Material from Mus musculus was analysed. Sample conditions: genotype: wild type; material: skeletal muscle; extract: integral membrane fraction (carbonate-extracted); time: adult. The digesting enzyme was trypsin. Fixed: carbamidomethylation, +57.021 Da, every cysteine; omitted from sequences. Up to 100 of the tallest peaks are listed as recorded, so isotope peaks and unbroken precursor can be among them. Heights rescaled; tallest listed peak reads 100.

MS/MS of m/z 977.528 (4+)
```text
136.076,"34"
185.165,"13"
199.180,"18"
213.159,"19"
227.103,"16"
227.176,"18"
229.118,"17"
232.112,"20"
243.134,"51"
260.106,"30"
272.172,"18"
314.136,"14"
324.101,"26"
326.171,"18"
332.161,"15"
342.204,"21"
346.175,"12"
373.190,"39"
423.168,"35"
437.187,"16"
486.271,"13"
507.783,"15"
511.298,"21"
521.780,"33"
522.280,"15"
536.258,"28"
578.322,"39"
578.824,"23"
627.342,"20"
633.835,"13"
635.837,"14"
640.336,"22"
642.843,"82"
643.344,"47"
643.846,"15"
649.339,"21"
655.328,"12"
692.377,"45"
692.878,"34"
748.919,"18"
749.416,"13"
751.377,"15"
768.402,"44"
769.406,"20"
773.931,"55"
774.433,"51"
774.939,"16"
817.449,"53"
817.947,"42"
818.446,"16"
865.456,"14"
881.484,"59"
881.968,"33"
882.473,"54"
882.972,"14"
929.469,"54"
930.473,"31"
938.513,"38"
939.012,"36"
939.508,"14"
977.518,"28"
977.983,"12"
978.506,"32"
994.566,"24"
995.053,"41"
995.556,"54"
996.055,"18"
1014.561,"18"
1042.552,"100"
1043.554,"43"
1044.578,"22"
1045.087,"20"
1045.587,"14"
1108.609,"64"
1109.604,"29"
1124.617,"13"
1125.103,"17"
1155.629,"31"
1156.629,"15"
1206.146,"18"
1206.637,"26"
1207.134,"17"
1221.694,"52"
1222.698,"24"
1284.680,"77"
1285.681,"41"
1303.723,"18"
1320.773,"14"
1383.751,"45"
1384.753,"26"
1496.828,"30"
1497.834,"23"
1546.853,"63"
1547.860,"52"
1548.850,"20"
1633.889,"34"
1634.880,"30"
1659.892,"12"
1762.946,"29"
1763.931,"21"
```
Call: LDRLEASSGILEVLYCVLIESPEVLNIIQENHIK 0.99
Modified residues: only the fixed ones | Intensity explained: 91% | Cleavages seen: 23 of 33 | Protein: Ryanodine receptor 1 (Ryr1, E9PZQ0) | Location: 552-585 | Observed mass: 3906.083 Da
Interpreted peaks:
* 1042.552 = b_10
* 642.843 = b_12 2+
* 1284.680 = b_12
* 1108.609 = y_9
* 1546.853 = y_13
* 881.484 = y_7
* 773.931 = y_13 2+
* 882.473 = y_15 2+ isotope
* 995.556 = y_17 2+ isotope
* 929.469 = b_9
* 817.449 = y_14 2+
* 1547.860 = y_13 isotope
* 1221.694 = y_10
* 774.433 = y_13 2+ isotope
* 243.134 = internal LE
* 643.344 = b_12 2+ isotope
* 692.377 = b_13 2+
* 1383.751 = b_13
* 768.402 = y_6
* 1043.554 = b_10 isotope
* 817.947 = y_14 2+ isotope
* 1285.681 = b_12 isotope
* 995.053 = y_17 2+
* 578.322 = b_11 2+
* 373.190 = internal CVL
* 938.513 = y_16 2+
* 939.012 = y_16 2+ isotope
* 423.168 = internal YCV
* 136.076 = immonium Y
* 1633.889 = y_14
* 692.878 = b_13 2+ isotope
* 881.968 = y_15 2+
* 521.780 = b_10 2+
* 1155.629 = b_11
* 930.473 = b_9 isotope
* 260.106 = internal CV
* 1634.880 = y_14 isotope
* 1496.828 = b_14
* 1762.946 = y_15
* 1109.604 = y_9 isotope
* 1206.637 = y_20 2+ isotope
* 324.101 = internal YC
* 1384.753 = b_13 isotope
* 1222.698 = y_10 isotope
* 994.566 = y_8
* 578.824 = b_11 2+ isotope
* 1497.834 = b_14 isotope
* 640.336 = y_5
* 1044.578 = y_18 2+
* 511.298 = y_4
* 342.204 = internal LEV
* 1045.087 = y_18 2+ isotope
* 627.342 = b_5
* 232.112 = internal CV-CO
* 1548.850 = y_13 2nd isotope
* 769.406 = y_6 isotope
* 213.159 = internal VL
* 227.176 = internal IL
* 748.919 = b_14 2+
* 1206.146 = y_20 2+
* 1014.561 = a_10
* 199.180 = internal IL-CO
* 1303.723 = y_11-NH3
* 326.171 = internal PEV
* 996.055 = y_17 2+ 2nd isotope
* 229.118 = b_2
* 1207.134 = y_20 2+ 2nd isotope
* 774.939 = y_13 2+ 2nd isotope
* 227.103 = internal PE
* 437.187 = internal LYC
* 818.446 = y_14 2+ 2nd isotope
* 1156.629 = b_11 isotope
* 751.377 = y_6-NH3
* 643.846 = b_12 2+ 2nd isotope
* 522.280 = b_10 2+ isotope
* 939.508 = y_16 2+ 2nd isotope
* 1045.587 = y_18 2+ 2nd isotope
* 1320.773 = y_11
* 314.136 = internal ESP
* 882.972 = y_15 2+ 2nd isotope
* 486.271 = internal CVLI
* 185.165 = internal VL-CO
* 749.416 = b_14 2+ isotope
* 633.835 = b_12-H2O 2+
* 1659.892 = b_15